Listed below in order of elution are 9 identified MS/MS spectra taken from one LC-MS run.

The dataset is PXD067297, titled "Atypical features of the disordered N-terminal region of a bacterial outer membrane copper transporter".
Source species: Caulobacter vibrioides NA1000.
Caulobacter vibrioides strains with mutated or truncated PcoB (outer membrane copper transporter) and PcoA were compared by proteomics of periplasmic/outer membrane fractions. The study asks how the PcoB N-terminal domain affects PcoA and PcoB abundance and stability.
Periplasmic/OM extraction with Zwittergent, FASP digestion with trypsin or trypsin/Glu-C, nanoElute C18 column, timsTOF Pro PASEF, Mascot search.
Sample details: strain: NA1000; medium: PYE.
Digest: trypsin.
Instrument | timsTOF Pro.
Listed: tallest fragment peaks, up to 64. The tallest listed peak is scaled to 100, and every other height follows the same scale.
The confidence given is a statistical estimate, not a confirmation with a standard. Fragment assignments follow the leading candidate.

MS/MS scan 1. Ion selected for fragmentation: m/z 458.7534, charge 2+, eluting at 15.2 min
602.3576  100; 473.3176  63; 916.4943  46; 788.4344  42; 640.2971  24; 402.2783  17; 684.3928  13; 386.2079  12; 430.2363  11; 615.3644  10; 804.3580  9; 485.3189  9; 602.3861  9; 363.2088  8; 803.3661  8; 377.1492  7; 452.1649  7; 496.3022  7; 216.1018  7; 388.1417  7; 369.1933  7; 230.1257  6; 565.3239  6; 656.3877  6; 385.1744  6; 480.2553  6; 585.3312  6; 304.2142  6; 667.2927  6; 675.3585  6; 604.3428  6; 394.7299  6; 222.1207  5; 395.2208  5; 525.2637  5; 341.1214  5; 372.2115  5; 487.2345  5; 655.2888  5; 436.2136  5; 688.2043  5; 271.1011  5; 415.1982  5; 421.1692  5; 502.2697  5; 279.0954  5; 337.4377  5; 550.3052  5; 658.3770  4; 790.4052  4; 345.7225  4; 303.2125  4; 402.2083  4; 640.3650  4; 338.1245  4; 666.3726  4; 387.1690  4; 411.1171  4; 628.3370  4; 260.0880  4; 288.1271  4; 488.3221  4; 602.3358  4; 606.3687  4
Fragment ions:
y2+ +KR: 303.2125
y3+ +V: 402.2783
y4+ +A: 473.3176
y5+ +E: 602.3576
y6+ +W: 788.4344
y7++ +A: 430.2363
y5-NH3+: 585.3312
y6-NH3++: 386.2079
p+: 916.4943
Best match: GAWEAVKR
Est. probability: 0.99
Precursor error: -0.4 ppm | Observed mass: 915.492 Da | Residues the ladder does not order: K7-R8

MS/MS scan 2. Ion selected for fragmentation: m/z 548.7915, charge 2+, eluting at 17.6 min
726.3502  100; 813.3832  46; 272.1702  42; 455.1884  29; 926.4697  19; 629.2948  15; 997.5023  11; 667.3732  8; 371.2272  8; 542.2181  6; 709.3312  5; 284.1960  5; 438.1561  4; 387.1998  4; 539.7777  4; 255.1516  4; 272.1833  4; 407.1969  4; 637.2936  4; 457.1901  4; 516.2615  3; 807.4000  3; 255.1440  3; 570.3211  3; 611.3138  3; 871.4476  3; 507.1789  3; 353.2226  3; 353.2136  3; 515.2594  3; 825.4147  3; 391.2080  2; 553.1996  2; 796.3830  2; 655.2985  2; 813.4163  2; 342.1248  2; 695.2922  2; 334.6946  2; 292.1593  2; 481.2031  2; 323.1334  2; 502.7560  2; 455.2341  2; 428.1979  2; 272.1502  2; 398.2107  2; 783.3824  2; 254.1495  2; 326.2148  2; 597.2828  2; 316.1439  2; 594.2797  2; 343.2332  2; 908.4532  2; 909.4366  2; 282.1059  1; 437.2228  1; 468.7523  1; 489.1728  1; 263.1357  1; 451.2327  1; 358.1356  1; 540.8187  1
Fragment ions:
y2+ +PR: 272.1702
y3+ +D: 387.1998
y4+ +Q: 515.2594
y5+ +N: 629.2948
y6+ +P: 726.3502
y7+ +S: 813.3832
y7++: 407.1969
y8+ +L: 926.4697
y9+ +A: 997.5023
b3+ +VAL: 284.1960
b4+ +S: 371.2272
b8+: 825.4147
y2-NH3+: 255.1440
y6-NH3+: 709.3312
y8-H2O+: 908.4532
y8-NH3+: 909.4366
b4-H2O+: 353.2226
b8-H2O+: 807.4000
a4+: 343.2332
p-H2O++: 539.7777
int(NQD): 358.1356
int(PNQD): 455.1884
Best match: VALSPNQDPR
Est. probability: 0.99
Precursor error: +1.1 ppm | Observed mass: 1095.568 Da | Residues the ladder does not order: P9-R10

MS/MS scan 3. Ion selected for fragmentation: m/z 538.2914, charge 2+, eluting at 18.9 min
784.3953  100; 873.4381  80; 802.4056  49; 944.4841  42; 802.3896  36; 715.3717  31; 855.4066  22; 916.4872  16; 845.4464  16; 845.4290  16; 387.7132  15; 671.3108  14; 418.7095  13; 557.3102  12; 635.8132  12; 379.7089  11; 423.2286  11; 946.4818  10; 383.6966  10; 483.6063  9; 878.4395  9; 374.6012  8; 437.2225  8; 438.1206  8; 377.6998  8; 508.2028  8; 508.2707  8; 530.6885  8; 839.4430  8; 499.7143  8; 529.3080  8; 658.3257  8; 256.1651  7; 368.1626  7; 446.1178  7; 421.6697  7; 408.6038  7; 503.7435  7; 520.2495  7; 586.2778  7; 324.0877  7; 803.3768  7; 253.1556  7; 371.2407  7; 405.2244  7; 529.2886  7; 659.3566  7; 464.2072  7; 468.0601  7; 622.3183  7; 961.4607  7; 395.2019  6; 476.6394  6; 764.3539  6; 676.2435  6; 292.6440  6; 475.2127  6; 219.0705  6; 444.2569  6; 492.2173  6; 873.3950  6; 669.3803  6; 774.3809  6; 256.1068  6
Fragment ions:
b3+ +IRT: 371.2407
b5+ +GE: 557.3102
b7+ +TG: 715.3717
b8+ +S: 802.4056
b9+ +A: 873.4381
b9++: 437.2225
b10+ +A: 944.4841
y3-H2O+: 256.1651
b8-H2O+: 784.3953
a5+: 529.3080
a9+: 845.4464
a10+: 916.4872
p-H2O++: 529.2886
Best match: IRTGETGSAAL
Est. probability: 0.98
Precursor error: +1.2 ppm | Observed mass: 1074.568 Da | Residues the ladder does not order: I1-T3, G4-E5, T6-G7

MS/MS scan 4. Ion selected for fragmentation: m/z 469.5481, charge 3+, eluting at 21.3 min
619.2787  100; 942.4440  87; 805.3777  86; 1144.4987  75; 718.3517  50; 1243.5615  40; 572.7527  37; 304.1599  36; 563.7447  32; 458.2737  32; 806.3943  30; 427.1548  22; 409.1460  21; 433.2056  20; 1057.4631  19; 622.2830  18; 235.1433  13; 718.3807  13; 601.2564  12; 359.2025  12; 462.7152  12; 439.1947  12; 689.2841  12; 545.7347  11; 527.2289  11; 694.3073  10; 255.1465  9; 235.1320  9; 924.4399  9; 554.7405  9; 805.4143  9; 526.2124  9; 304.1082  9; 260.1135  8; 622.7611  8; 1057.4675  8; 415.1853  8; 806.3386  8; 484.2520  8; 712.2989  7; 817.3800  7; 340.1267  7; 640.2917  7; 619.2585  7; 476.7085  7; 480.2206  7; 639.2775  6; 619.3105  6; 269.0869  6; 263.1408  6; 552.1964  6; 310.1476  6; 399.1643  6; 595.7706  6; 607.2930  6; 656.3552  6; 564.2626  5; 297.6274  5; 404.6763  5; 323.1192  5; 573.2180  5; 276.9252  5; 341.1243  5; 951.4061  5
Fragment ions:
y2+ +ER: 304.1599
y3+ +E: 433.2056
y4+ +W: 619.2787
y4++: 310.1476
y5+ +V: 718.3517
y6+ +S: 805.3777
y7+ +H: 942.4440
y8+ +D: 1057.4675
y9+ +S: 1144.4987
y9++: 572.7527
y10+ +V: 1243.5615
y10++: 622.2830
b2+ +YV: 263.1408
b6+: 689.2841
y3-H2O+: 415.1853
y7-H2O+: 924.4399
y7-H2O++: 462.7152
y9-H2O++: 563.7447
a2+: 235.1433
int(SDH): 340.1267
int(SDHS): 427.1548
int(VSDH): 439.1947
Best match: YVSDHSVWEER
Est. probability: 0.99
Precursor error: -2.7 ppm | Observed mass: 1405.622 Da | Residues the ladder does not order: E10-R11

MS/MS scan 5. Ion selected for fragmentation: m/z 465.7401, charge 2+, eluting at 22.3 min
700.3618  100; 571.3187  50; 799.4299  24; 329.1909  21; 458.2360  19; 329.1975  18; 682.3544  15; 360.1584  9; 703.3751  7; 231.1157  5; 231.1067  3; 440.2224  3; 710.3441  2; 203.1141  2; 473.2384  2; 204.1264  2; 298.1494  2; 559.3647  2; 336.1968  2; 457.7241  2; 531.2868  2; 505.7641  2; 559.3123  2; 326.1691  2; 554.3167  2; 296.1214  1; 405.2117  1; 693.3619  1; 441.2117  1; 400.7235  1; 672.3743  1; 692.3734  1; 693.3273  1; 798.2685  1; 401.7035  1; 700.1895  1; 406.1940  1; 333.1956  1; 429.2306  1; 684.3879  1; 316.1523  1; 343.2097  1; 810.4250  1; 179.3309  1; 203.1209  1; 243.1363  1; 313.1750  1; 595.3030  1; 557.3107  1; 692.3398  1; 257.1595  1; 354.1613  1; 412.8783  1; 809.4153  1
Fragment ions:
y3+ +PGR: 329.1909
y4+ +E: 458.2360
y5+ +I: 571.3187
y6+ +E: 700.3618
y7+ +V: 799.4299
b2+ +MV: 231.1157
b3+ +E: 360.1584
b4+ +I: 473.2384
y4-H2O+: 440.2224
y4-NH3+: 441.2117
y6-H2O+: 682.3544
a2+: 203.1209
Best match: MVEIEPGR
Est. probability: 0.99
Precursor error: +1.7 ppm | Observed mass: 929.466 Da | Residues the ladder does not order: P6-R8

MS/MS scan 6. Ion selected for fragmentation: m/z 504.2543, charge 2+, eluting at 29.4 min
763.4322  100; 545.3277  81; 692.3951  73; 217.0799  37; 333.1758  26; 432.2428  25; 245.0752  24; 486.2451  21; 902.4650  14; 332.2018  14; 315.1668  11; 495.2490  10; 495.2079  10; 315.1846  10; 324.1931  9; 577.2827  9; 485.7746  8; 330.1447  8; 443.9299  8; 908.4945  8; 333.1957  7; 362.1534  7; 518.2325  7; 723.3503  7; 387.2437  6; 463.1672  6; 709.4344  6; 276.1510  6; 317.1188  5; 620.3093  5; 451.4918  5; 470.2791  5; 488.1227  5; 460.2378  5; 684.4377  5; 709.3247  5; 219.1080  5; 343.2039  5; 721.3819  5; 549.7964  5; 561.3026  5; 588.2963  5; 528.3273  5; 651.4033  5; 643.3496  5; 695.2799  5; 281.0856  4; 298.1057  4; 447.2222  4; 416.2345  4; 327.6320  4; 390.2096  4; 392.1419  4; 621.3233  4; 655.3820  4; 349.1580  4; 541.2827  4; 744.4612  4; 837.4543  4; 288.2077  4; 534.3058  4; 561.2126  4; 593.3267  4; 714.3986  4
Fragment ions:
y3+ +EGK: 333.1758
y4+ +V: 432.2428
y5+ +L: 545.3277
y6+ +F: 692.3951
y7+ +A: 763.4322
b2+ +DE: 245.0752
y3-H2O+: 315.1668
b3-H2O+: 298.1057
a2+: 217.0799
p-H2O++: 495.2490
Best match: DEAFLVEGK
Est. probability: 0.99
Precursor error: -3.1 ppm | Observed mass: 1006.494 Da | Residues the ladder does not order: D1-E2, E7-K9

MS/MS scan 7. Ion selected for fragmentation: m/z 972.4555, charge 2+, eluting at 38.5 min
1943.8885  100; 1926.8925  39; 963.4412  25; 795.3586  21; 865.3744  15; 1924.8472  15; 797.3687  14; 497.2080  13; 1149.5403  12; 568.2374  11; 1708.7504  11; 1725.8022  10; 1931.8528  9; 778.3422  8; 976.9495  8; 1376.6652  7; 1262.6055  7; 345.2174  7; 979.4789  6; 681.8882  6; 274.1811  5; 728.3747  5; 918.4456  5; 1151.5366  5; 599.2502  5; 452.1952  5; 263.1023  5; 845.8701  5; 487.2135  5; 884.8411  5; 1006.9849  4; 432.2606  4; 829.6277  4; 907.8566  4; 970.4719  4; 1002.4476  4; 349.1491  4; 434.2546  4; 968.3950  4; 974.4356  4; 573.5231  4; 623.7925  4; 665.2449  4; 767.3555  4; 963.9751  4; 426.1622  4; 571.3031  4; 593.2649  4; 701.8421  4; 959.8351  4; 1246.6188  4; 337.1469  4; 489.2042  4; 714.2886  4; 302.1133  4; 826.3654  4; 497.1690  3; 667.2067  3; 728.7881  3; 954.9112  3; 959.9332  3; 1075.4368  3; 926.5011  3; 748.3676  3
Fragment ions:
y4+: 432.2606
y8+: 865.3744
y11+ +GNL: 1149.5403
y12+ +L: 1262.6055
y13+ +N: 1376.6652
y16+ +YDA: 1725.8022
b4+: 497.2080
b5+ +A: 568.2374
b7+ +NL: 795.3586
y16-NH3+: 1708.7504
b6-NH3+: 665.2449
b7-NH3+: 778.3422
p-H2O++: 963.4412
p+: 1943.8885
Best match: AFYDANLGNLC(cam)TDGSAVR
Est. probability: 0.90
Precursor error: +6.2 ppm | Observed mass: 1942.896 Da | Residues the ladder does not order: A1-F2, Y3-D4, G8-L10, C11-G14, S15-R18

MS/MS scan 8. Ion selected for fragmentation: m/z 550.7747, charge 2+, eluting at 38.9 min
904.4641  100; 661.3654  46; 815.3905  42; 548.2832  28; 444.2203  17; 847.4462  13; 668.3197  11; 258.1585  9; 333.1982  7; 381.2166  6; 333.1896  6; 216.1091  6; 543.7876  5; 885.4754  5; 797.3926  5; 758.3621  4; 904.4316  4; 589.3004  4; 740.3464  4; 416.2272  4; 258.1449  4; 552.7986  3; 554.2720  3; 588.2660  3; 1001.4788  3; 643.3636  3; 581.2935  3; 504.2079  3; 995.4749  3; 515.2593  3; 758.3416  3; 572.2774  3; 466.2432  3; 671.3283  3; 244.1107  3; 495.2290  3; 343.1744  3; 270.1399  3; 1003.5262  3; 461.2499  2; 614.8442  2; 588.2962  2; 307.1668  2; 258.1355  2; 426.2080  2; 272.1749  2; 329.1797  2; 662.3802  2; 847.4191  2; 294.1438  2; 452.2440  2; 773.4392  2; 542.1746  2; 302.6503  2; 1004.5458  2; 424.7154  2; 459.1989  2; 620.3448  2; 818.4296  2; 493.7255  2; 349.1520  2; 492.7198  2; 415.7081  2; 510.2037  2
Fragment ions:
y3+ +SFK: 381.2166
y4+ +A: 452.2440
y5+ +E: 581.2935
y6+ +S: 668.3197
y7+ +F: 815.3905
y8+ +W: 1001.4788
y7-H2O+: 797.3926
y8-NH3++: 492.7198
a2+: 258.1585
Best match: VWFSEASFK
Est. probability: 0.99
Precursor error: +0.9 ppm | Observed mass: 1099.535 Da | Residues the ladder does not order: S7-K9

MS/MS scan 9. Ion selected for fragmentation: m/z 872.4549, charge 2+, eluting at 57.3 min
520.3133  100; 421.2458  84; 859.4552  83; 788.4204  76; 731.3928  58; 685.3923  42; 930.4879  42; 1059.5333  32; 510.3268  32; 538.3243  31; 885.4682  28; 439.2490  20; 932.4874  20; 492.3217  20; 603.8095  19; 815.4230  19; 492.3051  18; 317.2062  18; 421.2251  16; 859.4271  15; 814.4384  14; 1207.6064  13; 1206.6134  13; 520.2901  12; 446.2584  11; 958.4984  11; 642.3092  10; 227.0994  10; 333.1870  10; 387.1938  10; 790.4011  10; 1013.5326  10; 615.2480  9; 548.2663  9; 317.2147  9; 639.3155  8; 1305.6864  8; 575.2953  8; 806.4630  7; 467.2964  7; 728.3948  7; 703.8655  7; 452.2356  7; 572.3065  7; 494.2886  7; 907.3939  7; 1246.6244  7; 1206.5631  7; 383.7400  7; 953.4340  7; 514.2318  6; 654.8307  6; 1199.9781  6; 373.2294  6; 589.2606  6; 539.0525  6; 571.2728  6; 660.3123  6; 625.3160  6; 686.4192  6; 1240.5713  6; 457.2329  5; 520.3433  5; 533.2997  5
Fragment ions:
y3+ +VAK: 317.2147
y4+ +E: 446.2584
y5+ +S: 533.2997
y7+ +PT: 731.3928
y8+ +G: 788.4204
y9+ +A: 859.4552
y10+ +A: 930.4879
y11+ +E: 1059.5333
y12+ +F: 1206.6134
y12++: 603.8095
y13+ +V: 1305.6864
y14++ +T: 703.8655
b4+: 439.2490
b5+ +V: 538.3243
b6+ +F: 685.3923
b7+ +E: 814.4384
b8+ +A: 885.4682
b10+ +AG: 1013.5326
y9-H2O++: 421.2251
y10-NH3++: 457.2329
b4-H2O+: 421.2458
b5-H2O+: 520.3133
a5+: 510.3268
y12+ 13C: 1207.6064
Best match: (pyro)-QLLTVFEAAGPTSEVAK
Est. probability: 0.90
Precursor error: -7.9 ppm | Observed mass: 1742.895 Da | Residues the ladder does not order: Q1-L3, P11-T12, V15-K17